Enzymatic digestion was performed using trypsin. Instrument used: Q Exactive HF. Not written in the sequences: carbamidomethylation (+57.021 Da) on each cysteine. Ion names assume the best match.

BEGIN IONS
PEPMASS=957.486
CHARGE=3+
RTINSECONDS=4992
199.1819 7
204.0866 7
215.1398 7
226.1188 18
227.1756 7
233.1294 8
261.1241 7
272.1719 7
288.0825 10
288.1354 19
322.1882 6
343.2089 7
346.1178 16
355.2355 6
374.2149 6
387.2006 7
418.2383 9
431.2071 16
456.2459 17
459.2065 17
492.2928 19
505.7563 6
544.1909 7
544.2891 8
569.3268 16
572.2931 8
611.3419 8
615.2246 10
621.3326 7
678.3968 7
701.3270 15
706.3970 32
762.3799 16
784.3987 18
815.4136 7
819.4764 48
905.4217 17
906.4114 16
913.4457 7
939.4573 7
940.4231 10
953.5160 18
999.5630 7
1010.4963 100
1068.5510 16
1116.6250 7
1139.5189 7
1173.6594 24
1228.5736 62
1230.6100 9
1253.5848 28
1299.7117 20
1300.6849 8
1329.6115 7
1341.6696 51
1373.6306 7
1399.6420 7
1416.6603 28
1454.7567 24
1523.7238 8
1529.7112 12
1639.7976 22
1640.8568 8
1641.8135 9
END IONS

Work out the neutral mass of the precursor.
Result 2869.436 Da; calc: (m/z − 1.00728) × 3.

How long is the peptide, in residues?
A total of 25 residues.

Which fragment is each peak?
| m/z | ion |
|---|---|
| 322.1882 | y2 +FR |
| 492.2928 | y4 +GI |
| 621.3326 | y5 +E |
| 784.3987 | y6 +Y |
| 913.4457 | y7 +E |
| 1010.4963 | y8 +P |
| 505.7563 | y8(2+) |
| 1139.5189 | y9 +E |
| 1253.5848 | y10 +N |
| 1416.6603 | y11 +Y |
| 1529.7112 | y12 +L |
| 456.2459 | b4 |
| 569.3268 | b5 +I |
| 706.3970 | b6 +H |
| 819.4764 | b7 +I |
| 1116.6250 | b10 +PTV |
| 1173.6594 | b11 +G |
| 418.2383 | y3-17 |
| 1399.6420 | y11-17 |
| 999.5630 | b9-18 |
| 678.3968 | a6 |
| 199.1819 | LI-28 internal |
| 226.1188 | GPA internal |
| 227.1756 | LI internal |
| 355.2355 | QLI internal |

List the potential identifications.
* DVQLIHIPTVGPALYNEPEYEGIFR	0.90